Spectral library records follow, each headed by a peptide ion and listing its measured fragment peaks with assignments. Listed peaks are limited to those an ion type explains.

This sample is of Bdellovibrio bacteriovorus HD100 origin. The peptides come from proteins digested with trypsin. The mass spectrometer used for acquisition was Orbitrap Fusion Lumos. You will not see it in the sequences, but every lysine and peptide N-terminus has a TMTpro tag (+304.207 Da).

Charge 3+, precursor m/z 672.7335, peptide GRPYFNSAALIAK
[305.213,13] "cleaved tag"
[451.319,67] "y1+"
[522.356,95] "y2+"
[563.800,19] "b7++"
[599.319,38] "b8++"
[634.837,100] "b9++"
[635.440,48] "y3+"
[691.379,89] "b10++"
[747.920,27] "b11++"
[748.423,32] "b11++ isotope"
[748.523,16] "y4+"
[761.424,11] "b4-NH3+"
[783.440,13] "b12++"
[783.942,15] "b12++ isotope"
[819.472,10] "y12-NH3++"
[819.562,10] "y5+"
[1169.640,8] "a8+"
[1197.635,7] "b8+"
[1240.673,16] "a9+"
[1268.673,22] "b9+"
[1353.757,22] "a10+"
[1381.754,21] "b10+"
[1466.837,13] "a11+"
[1467.839,20] "a11+ isotope"
[1494.839,12] "b11+"
[1495.839,13] "b11+ isotope"
[1537.883,10] "a12+"
[1565.871,13] "b12+"
[1566.878,14] "b12+ isotope"
P(correct): 99%

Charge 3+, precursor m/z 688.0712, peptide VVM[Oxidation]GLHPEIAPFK
[110.071,32] "immonium H"
[227.102,23] "int PE"
[291.185,4] "y2-NH3++"
[305.214,9] "cleaved tag"
[340.186,14] "int PEI"
[348.224,9] "y3++"
[376.288,12] "a1+"
[404.282,19] "b1+"
[411.224,10] "int PEIA"
[451.319,37] "y1+"
[475.356,12] "a2+"
[479.278,14] "b6++"
[495.805,5] "y6-H2O++"
[503.350,16] "b2+"
[592.325,24] "b8++"
[598.388,13] "y2+"
[643.410,15] "b4-CH4SO+"
[666.738,14] "precursor-CH4SO+++"
[695.441,100] "y3+"
[707.408,20] "b4+"
[756.492,34] "b5-CH4SO+"
[766.479,40] "y4+"
[792.494,11] "a5+"
[820.491,37] "b5+"
[879.564,12] "y5+"
[893.548,17] "b6-CH4SO+"
[929.559,4] "a6+"
[957.552,11] "b6+"
[1105.657,25] "y7+"
P(correct): 99%